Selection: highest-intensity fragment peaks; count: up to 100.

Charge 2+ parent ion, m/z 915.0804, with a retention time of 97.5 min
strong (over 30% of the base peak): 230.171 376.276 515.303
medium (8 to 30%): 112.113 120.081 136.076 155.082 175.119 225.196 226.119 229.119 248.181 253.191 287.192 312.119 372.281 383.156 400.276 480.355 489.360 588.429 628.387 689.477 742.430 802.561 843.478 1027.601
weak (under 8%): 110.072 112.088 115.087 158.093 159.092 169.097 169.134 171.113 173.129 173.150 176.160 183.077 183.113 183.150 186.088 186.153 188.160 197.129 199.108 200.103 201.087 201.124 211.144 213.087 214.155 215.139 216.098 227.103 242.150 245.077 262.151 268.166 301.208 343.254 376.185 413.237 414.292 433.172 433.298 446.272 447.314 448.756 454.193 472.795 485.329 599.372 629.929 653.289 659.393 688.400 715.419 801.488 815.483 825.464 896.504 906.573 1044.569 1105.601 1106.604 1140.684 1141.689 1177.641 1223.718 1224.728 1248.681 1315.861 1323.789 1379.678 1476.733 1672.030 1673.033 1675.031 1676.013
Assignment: (+229.16)-GLDLNTAILTVLK(+229.16) 99%
Modifications: a TMT 6/10/11-plex tag on the N-terminus and a TMT 6/10/11-plex tag on K13
Molecular formula: C78[13C]8H151N17[15N]2O23
Theoretical neutral mass: 1828.1439 Da
Intensity explained: 44%
Cleavages seen: 11 of 12
Observed mass: 1828.146 Da
Assigned peaks:
m/z 376.276: y1
m/z 489.360: y2
m/z 588.429: y3
m/z 689.477: y4
m/z 802.561: y5
m/z 287.192: b1
m/z 400.276: b2
m/z 515.303: b3
m/z 628.387: b4
m/z 742.430: b5
m/z 843.478: b6
m/z 1027.601: b8
m/z 1140.684: b9
m/z 485.329: y7-NH3 2+
m/z 825.464: b6-H2O
m/z 896.504: b7-H2O
m/z 1223.718: b10-H2O
m/z 372.281: a2
m/z 815.483: a6
m/z 906.573: precursor-NH3 2+
m/z 230.171: whole tag
m/z 1141.689: b9 M+1
m/z 1224.728: b10-H2O M+1

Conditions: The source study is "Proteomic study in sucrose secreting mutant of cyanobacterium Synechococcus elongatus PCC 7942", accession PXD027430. Organism of origin: Synechococcus elongatus PCC 7942 = FACHB-805. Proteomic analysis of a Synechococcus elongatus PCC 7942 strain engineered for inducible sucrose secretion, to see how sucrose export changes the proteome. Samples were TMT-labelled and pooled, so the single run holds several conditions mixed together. Sample details: strain: PCC 7942. Digestion: trypsin. The peptides were measured on Q Exactive HF.